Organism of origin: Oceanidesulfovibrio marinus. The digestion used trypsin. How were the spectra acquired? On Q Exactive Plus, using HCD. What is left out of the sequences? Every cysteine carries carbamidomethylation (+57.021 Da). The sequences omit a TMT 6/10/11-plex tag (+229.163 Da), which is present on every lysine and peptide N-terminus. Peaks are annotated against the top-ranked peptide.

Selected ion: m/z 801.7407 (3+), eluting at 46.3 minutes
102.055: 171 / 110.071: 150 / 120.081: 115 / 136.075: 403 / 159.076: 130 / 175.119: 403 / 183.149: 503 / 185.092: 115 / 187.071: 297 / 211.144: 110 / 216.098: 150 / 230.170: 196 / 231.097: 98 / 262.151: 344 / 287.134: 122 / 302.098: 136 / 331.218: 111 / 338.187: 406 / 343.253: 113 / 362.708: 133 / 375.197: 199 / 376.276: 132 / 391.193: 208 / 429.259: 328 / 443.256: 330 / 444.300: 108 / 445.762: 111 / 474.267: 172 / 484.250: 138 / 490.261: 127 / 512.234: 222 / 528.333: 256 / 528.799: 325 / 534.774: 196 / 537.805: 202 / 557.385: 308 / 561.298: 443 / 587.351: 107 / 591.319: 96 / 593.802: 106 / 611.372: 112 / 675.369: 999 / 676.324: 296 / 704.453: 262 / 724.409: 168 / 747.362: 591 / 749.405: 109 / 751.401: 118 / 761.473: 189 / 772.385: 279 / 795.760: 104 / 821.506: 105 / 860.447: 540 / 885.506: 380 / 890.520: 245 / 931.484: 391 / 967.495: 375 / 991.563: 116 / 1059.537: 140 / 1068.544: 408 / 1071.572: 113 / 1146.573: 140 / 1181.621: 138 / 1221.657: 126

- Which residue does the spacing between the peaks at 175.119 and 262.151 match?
  The spacing comes out at 87.032. That corresponds to serine (S), residue mass 87.032.

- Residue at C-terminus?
  Arginine [R].

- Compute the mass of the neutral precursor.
  Result 2402.200 Da; calc: (m/z − 1.00728) × 3.

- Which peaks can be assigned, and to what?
  175.119 [y1 +R] | 262.151 [y2 +S] | 391.193 [y3 +E] | 490.261 [y4 +V] | 561.298 [y5 +A] | 676.324 [y6 +D] | 747.362 [y7 +A] | 860.447 [y8 +I] | 931.484 [y9 +A] | 1059.537 [y10 +Q] | 1146.573 [y11 +S] | 343.253 [b1 +L] | 528.333 [b3 +GQ] | 675.369 [b4 +M(+15.99)] | 885.506 [b6 +PI] | 1071.572 [b8 +GE] | 611.372 [b4-CH4SO] | 821.506 [b6-CH4SO] | 287.134 [ASQ internal] | 302.098 [GED internal] | 512.234 [PIGED internal] | 102.055 [E immonium] | 230.170 [whole tag]

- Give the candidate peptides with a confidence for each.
  LGQM(+15.99)PIGEDASQAIADAVESR, 0.99

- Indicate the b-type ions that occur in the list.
  b1, b3, b4, b6 and b8.

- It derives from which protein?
  Uncharacterized protein (E8L03_10300, A0ABX6NFF3), residues 1245 to 1265; number of other genes with the same peptide: 1.

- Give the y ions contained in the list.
  y1, y2, y3, y4, y5, y6, y7, y8, y9, y10 and y11.